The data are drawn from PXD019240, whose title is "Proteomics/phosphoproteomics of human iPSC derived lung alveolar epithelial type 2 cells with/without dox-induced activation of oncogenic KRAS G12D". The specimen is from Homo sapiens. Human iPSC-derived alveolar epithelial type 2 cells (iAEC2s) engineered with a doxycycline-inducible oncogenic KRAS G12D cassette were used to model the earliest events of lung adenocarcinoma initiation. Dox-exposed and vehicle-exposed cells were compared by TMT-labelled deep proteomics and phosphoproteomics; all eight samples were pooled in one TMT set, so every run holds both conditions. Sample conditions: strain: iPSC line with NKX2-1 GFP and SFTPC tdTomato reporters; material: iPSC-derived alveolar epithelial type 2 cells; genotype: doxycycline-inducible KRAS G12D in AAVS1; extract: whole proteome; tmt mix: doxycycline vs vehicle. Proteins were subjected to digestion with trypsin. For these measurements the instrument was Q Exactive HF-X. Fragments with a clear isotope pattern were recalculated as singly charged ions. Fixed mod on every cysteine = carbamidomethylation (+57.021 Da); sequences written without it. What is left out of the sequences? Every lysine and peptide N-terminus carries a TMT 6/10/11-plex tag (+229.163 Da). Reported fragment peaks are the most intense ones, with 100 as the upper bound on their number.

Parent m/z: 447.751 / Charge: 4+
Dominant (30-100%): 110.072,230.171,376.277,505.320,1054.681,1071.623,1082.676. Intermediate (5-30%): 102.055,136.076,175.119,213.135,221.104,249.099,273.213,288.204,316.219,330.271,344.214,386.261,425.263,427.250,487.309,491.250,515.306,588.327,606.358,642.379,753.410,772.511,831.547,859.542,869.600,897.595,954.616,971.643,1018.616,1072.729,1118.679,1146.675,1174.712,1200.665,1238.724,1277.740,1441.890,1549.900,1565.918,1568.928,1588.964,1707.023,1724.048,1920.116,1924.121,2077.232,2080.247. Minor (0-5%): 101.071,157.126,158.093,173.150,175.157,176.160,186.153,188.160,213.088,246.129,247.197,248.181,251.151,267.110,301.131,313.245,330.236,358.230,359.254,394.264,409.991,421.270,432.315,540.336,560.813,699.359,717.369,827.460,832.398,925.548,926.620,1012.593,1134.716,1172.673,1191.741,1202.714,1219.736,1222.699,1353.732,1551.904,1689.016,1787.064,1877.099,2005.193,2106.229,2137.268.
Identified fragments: [(175.119, "y1 +R"), (288.204, "y2 +L"), (425.263, "y3 +H"), (213.135, "y3^2"), (588.327, "y4 +Y"), (717.369, "y5 +E"), (832.398, "y6 +D"), (358.230, "b1 +Q"), (772.511, "b3 +KG"), (859.542, "b4 +S"), (1071.623, "b6 +PD"), (1200.665, "b7 +E"), (158.093, "y1-17"), (699.359, "y5-18"), (421.270, "b4-18^2"), (330.236, "a1"), (831.547, "a4"), (1172.673, "a7"), (101.071, "imm. Q"), (102.055, "imm. E"), (110.072, "imm. H"), (136.076, "imm. Y"), (230.171, "intact tag")]
Interpretation: QKGSPDEYHLR, probability 0.99
Mods: only the fixed ones | Chemical formula: C73[13C]8H128N20[15N]2O23 | Cleavages seen: 9 of 10 | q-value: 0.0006 | Precursor neutral mass: 1786.975 Da | Stretches of unproven order: K2-G3